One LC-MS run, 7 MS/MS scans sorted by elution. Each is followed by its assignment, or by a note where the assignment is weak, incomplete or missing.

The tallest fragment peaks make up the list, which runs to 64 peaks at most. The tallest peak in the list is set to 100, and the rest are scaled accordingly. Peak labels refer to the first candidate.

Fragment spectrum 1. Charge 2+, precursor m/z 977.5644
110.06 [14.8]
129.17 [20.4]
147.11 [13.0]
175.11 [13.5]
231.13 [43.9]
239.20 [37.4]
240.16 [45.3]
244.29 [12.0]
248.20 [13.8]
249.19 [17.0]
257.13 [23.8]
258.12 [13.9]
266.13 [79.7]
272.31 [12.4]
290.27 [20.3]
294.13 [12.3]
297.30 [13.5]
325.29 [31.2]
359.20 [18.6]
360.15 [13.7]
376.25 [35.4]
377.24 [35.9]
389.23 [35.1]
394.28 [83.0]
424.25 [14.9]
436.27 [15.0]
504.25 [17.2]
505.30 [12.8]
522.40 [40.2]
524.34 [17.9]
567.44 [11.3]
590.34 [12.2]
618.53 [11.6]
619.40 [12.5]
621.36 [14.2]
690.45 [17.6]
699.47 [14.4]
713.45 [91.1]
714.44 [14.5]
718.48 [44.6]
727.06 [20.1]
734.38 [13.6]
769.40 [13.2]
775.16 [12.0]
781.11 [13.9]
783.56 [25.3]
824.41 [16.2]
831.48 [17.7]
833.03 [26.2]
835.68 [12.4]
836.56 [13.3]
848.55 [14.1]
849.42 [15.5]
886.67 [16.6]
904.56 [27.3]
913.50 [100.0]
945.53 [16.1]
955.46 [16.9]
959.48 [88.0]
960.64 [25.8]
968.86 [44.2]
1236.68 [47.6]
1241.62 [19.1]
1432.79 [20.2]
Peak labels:
| m/z | ion |
|---|---|
| 110.06 | Imm-H |
| 129.17 | y1-18 |
| 147.11 | y1 |
| 248.20 | b2-18 |
| 249.19 | b2-17 |
| 266.13 | b2 |
| 290.27 | y2 |
| 376.25 | b3-18 |
| 377.24 | b3-17 |
| 389.23 | y3 |
| 394.28 | b3 |
| 504.25 | b4-18 |
| 522.40 | b4 |
| 619.40 | b5 |
| 621.36 | b11^2+ |
| 690.45 | a6 |
| 713.45 | y7 |
| 714.44 | y7 M+1 |
| 718.48 | b6 |
| 727.06 | b14^2+ |
| 781.11 | y15^2+ |
| 783.56 | b15^2+ |
| 833.03 | b16^2+ |
| 886.67 | b8 |
| 904.56 | b17^2+ or y17-18^2+ |
| 913.50 | y17^2+ |
| 955.46 | y9 |
| 968.86 | precursor-18^2+ |
| 1236.68 | y12 |
| 1241.62 | b11 |
| 1432.79 | y14 |
Candidate: KHQKPVPALNQPGGIVE[+14.0157]K
Confidence: 90%
Not ruled out: none in contention
Explained intensity: 60%

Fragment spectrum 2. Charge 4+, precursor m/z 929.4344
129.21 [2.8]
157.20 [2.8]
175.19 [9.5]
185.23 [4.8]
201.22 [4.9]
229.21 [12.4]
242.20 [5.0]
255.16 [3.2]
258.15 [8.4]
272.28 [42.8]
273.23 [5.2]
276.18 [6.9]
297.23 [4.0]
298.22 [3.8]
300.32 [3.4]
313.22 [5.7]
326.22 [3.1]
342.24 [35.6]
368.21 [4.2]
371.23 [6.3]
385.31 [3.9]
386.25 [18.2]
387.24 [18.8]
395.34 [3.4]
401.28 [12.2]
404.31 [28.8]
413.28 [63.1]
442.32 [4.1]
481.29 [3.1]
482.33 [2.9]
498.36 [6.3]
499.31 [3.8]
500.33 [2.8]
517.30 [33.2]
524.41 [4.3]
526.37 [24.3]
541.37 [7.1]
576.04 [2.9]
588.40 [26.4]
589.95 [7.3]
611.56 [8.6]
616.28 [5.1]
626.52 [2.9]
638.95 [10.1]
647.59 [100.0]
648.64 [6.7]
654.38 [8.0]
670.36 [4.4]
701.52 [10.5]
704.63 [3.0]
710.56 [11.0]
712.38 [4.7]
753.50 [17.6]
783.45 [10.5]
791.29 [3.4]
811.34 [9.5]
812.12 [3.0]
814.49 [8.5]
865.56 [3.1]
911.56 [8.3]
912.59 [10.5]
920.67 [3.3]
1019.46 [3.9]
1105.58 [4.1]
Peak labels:
| m/z | ion |
|---|---|
| 129.21 | a1 |
| 157.20 | y1-18 |
| 175.19 | y1 |
| 201.22 | y3^2+ |
| 255.16 | y2-17 |
| 258.15 | a2 |
| 272.28 | y2 |
| 385.31 | b3 |
| 401.28 | y3 |
| 498.36 | y4-18 |
| 524.41 | b4-17 |
| 541.37 | b4 |
| 589.95 | b10^2+ |
| 647.59 | b11^2+ |
| 710.56 | y13^2+ |
| 712.38 | y6 |
| 811.34 | y15^2+ |
| 912.59 | y17^2+ |
Candidate: REVRPPAGWEDPNGTNNSDSN[+0.9840]GTPQAPRPVDEPR at M+1
Confidence: 70%
Not ruled out: REVRPPAGWEDPN[+0.9840]GTNNSDSNGTPQAPRPVDEPR at M+1 - 15%; something else - 15%

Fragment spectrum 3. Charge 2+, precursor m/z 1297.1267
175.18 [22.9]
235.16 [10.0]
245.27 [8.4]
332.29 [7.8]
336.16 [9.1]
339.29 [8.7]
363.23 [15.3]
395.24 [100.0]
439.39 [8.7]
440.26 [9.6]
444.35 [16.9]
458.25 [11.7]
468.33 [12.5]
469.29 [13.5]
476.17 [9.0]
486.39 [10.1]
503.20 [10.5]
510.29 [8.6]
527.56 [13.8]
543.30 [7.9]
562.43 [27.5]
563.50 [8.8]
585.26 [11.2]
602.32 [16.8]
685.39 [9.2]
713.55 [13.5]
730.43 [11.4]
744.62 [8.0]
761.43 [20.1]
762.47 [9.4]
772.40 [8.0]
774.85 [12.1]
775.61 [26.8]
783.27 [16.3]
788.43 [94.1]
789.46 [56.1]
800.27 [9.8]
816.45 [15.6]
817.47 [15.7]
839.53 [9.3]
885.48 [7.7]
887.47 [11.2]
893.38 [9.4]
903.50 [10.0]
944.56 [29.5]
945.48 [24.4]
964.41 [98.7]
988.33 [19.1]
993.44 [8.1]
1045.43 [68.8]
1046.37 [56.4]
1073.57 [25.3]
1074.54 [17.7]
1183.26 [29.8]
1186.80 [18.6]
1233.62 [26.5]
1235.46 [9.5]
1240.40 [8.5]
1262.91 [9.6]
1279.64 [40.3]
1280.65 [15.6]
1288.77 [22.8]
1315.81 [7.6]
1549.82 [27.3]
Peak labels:
| m/z | ion |
|---|---|
| 175.18 | y1 |
| 245.27 | y2-17 |
| 458.25 | y4-17 |
| 503.20 | b5 |
| 562.43 | y5 |
| 563.50 | y5 M+1 |
| 585.26 | b6-17 |
| 602.32 | b6 |
| 730.43 | b7 |
| 788.43 | y7 |
| 789.46 | y7 M+1 |
| 817.47 | b8 |
| 887.47 | y8 |
| 903.50 | b17^2+ |
| 944.56 | y9 |
| 1045.43 | b10 |
| 1046.37 | b10 M+1 |
| 1073.57 | y10 |
| 1074.54 | y10 M+1 |
| 1186.80 | y11 |
| 1240.40 | y23^2+ |
| 1279.64 | b12 |
| 1280.65 | b12 M+1 |
Candidate: NN[+0.9840]GSEVQSLDPHKIEGVPESNVSR
Confidence: 75%
Not ruled out: N[+0.9840]NGSEVQSLDPHKIEGVPESNVSR - 10%; something else - 15%

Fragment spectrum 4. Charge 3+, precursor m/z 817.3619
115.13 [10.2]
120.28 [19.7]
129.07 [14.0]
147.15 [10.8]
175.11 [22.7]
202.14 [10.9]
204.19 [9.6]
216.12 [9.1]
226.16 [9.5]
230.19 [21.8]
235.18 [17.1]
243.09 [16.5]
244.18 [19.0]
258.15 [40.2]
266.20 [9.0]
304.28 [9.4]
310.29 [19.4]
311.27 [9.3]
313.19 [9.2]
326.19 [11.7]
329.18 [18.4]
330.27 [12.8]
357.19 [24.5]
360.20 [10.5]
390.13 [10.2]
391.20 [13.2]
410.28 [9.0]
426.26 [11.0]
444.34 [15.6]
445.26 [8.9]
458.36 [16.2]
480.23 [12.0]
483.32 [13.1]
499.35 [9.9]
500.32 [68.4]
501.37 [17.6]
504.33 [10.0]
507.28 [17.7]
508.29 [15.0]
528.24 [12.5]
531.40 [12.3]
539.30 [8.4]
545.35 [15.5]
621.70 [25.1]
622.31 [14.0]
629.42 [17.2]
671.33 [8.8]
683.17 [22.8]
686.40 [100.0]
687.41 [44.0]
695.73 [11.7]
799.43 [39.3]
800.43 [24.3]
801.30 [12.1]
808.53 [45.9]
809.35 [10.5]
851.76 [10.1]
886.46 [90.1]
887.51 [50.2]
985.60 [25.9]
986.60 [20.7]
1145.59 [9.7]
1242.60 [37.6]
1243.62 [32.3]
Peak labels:
| m/z | ion |
|---|---|
| 175.11 | y1 |
| 202.14 | b2 |
| 304.28 | y2 |
| 426.26 | b4-18 |
| 483.32 | y4-17 |
| 500.32 | y4 |
| 501.37 | y4 M+1 |
| 528.24 | b5-17 |
| 545.35 | b5 |
| 621.70 | y11^2+ |
| 629.42 | y5 |
| 686.40 | y6 |
| 687.41 | y6 M+1 |
| 799.43 | y7 |
| 800.43 | y7 M+1 |
| 886.46 | y8 |
| 887.51 | y8 M+1 |
| 985.60 | y9 |
| 986.60 | y9 M+1 |
| 1145.59 | y10 |
| 1242.60 | y11 |
| 1243.62 | y11 M+1 |
Candidate: SNQNTC[+57.0215]IN[+0.9840]QM[+15.9949]PC[+57.0215]VSLGEPVER
Confidence: 50%
Not ruled out: SNQNTC[+57.0215]INQ[+0.9840]M[+15.9949]PC[+57.0215]VSLGEPVER - 35%; SNQN[+0.9840]TC[+57.0215]INQM[+15.9949]PC[+57.0215]VSLGEPVER - 5%

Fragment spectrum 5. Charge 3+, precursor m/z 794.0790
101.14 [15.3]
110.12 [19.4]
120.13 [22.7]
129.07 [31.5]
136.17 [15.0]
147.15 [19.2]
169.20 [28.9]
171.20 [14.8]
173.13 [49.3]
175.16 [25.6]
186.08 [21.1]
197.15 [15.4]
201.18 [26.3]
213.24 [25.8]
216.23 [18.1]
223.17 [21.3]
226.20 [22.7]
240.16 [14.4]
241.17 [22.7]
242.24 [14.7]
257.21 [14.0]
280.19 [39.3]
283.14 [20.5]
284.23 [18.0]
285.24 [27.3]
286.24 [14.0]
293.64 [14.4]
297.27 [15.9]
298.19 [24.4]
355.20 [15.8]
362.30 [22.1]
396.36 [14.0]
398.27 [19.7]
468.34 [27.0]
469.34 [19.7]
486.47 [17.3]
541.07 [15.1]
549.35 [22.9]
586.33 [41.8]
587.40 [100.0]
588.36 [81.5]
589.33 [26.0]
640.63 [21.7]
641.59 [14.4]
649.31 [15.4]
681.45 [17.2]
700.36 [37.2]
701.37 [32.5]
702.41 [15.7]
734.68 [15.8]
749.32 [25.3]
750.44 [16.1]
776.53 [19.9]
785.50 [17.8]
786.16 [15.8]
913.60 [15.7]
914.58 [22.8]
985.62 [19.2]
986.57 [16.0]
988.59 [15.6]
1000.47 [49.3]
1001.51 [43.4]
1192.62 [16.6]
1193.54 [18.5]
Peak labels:
| m/z | ion |
|---|---|
| 110.12 | Imm-H |
| 120.13 | Imm-F |
| 129.07 | y1-18 |
| 147.15 | y1 |
| 216.23 | b2 or y2-18 |
| 362.30 | y4 |
| 398.27 | b4-18 |
| 549.35 | b10^2+ |
| 587.40 | y6 |
| 649.31 | b12^2+ |
| 700.36 | y7 or b6 |
| 734.68 | b14^2+ |
| 913.60 | y9 |
| 914.58 | y18^2+ |
| 1000.47 | b9 |
Candidate: SQTVHFQGN[+0.9840]PVTVANVIPQAGSK
Confidence: 40%
Not ruled out: SQTVHFQ[+0.9840]GNPVTVANVIPQAGSK - 25%; SQ[+0.9840]TVHFQGNPVTVANVIPQAGSK - 15%; something else - 20%

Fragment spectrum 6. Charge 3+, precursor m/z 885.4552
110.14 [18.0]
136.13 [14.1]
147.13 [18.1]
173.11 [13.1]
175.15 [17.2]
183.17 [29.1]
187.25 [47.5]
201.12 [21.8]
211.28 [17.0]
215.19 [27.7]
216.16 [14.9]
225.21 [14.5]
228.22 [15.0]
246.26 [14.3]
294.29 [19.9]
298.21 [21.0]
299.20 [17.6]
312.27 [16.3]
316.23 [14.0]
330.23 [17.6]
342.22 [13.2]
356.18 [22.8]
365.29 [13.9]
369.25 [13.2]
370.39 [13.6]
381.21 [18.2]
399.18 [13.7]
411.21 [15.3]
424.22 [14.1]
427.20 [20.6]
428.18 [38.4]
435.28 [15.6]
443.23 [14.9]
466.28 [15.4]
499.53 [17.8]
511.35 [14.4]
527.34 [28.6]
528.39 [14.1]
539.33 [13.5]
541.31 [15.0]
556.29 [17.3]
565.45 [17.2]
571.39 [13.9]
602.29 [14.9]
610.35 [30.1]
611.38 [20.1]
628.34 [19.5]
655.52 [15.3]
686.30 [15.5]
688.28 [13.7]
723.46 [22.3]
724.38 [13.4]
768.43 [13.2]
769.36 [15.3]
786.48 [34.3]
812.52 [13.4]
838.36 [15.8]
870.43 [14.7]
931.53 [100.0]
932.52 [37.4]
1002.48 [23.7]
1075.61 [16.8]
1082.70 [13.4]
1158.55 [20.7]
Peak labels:
| m/z | ion |
|---|---|
| 147.13 | y1 |
| 228.22 | y2-18 |
| 246.26 | y2 |
| 411.21 | b4-17 |
| 428.18 | b4 |
| 466.28 | y9^2+ |
| 527.34 | b5 |
| 610.35 | b6-18 |
| 628.34 | b6 |
| 768.43 | b17-18^2+ |
| 812.52 | b8 |
| 931.53 | y9 |
| 932.52 | y9 M+1 |
| 1158.55 | y12 |
Candidate: [+26.0157]-TNGEVTLAGGATSPLTGGLPATATEDVK
Confidence: 40%
Not ruled out: something else - 60%

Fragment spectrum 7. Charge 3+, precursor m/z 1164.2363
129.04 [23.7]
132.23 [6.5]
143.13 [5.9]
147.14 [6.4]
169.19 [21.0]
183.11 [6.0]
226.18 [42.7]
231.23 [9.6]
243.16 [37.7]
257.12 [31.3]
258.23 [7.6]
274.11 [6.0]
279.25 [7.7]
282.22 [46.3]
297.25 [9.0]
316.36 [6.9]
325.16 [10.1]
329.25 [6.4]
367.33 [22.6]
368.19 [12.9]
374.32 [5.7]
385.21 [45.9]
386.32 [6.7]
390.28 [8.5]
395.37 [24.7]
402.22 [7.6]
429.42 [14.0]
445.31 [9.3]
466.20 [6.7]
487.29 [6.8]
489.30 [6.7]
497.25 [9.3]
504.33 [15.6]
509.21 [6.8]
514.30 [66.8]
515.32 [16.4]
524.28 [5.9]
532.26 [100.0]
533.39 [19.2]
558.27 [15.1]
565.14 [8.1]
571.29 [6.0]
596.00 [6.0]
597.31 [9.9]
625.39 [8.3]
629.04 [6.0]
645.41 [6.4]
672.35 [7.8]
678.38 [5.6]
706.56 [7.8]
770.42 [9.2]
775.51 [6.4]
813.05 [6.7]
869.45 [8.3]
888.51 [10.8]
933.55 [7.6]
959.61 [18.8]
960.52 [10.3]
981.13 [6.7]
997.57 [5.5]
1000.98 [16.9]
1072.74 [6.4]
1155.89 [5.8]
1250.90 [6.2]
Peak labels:
| m/z | ion |
|---|---|
| 129.04 | y1-18 or b3^2+ |
| 143.13 | b2 |
| 147.14 | y1 |
| 257.12 | b3 |
| 329.25 | y3-17 |
| 367.33 | b4-18 |
| 385.21 | b4 |
| 386.32 | b4 M+1 |
| 504.33 | a5 |
| 509.21 | y4 |
| 514.30 | b5-18 |
| 515.32 | b5-18 M+1 |
| 532.26 | b5 |
| 533.39 | b5 M+1 |
| 625.39 | y10^2+ |
| 672.35 | a7 |
| 770.42 | y6 |
| 869.45 | y7 |
| 997.57 | y8 |
| 1000.98 | y17^2+ |
Candidate: AANKFPAIIYGGSEAPIAIELDHDQVM[+15.9949]NM[+31.9898]QAK
Confidence: 40%
Not ruled out: something else - 60%

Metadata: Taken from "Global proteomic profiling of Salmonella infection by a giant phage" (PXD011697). Digestion enzyme: trypsin. Spectra were acquired on Orbitrap Fusion Lumos. Fragment m/z values are accurate only to about 0.5.